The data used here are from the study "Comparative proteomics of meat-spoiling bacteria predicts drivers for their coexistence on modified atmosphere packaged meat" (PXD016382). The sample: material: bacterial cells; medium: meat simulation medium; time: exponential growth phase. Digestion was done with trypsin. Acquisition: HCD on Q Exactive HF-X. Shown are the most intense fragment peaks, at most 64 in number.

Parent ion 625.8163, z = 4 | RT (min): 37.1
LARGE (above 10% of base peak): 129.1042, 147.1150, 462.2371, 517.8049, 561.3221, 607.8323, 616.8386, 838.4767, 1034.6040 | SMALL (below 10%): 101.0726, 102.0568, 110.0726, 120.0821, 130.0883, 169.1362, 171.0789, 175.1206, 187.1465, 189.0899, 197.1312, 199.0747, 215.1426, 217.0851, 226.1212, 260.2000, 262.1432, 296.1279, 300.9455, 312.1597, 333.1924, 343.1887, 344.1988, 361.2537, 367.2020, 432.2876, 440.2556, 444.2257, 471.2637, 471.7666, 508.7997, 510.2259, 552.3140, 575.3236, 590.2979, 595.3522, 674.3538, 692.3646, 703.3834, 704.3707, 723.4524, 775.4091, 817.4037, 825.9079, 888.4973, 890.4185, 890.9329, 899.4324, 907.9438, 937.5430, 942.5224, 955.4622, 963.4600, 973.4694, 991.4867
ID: LTFIHTQQTEHASSSEQLEASR (confidence 0.90)
Modifications: none; Chemical formula: C105H166N32O39; Share of listed intensity explained: 15%; Bonds covered: 7 of 21; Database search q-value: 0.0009; Species: Brochothrix thermosphacta; Observed mass: 2499.236 Da
Labelled peaks:
101.0726 → imm. Q
102.0568 → imm. E
110.0726 → imm. H
120.0821 → imm. F
175.1206 → y1+
187.1465 → a2+
197.1312 → b2-H2O+
215.1426 → b2+
333.1924 → y3+
343.1887 → y6-H2O++
344.1988 → b3-H2O+
444.2257 → y4-H2O+
462.2371 → y4+
575.3236 → y5+
703.3834 → y6+
704.3707 → b12++
825.9079 → b15-H2O++
890.4185 → b16-H2O++
890.9329 → b16-NH3++
899.4324 → b16++
963.4600 → b17++
Apparently also in the isolation window: ESPVDKYATLK [z=2] - y1+ 147.1150, b2+ 217.0851, y2+ 260.2000, y4+ 432.2876, y5+ 595.3522, y6+ 723.4524, y7+ 838.4767, y8+ 937.5430, b9+ 991.4867, y9+ 1034.6040